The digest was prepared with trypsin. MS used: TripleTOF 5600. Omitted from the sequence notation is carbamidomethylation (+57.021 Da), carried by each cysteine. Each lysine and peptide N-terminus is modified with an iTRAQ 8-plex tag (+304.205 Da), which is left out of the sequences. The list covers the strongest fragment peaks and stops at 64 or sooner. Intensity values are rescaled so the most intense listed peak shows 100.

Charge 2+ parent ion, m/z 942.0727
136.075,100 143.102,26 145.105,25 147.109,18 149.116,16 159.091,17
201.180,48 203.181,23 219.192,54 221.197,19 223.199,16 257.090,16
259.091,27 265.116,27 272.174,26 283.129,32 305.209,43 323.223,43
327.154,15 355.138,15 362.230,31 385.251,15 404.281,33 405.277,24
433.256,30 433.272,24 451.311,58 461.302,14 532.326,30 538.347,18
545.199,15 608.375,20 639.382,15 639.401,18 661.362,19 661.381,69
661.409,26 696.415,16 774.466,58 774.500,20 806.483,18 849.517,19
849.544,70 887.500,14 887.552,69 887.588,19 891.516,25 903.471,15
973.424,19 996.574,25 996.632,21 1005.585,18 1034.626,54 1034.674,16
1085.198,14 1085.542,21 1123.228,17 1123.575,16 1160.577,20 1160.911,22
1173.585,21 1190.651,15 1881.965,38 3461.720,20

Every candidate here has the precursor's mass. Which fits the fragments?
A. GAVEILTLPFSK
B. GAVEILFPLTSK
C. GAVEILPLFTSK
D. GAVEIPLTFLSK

Candidate B.

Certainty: 99%
Assignments: {"y5": 849.544, "b4": 661.381, "b6": 887.552, "y1": 451.311, "b5": 774.466, "b7": 1034.626, "b1": 362.230, "a2": 405.277, "b2": 433.272, "y3": 639.401, "y2": 538.347}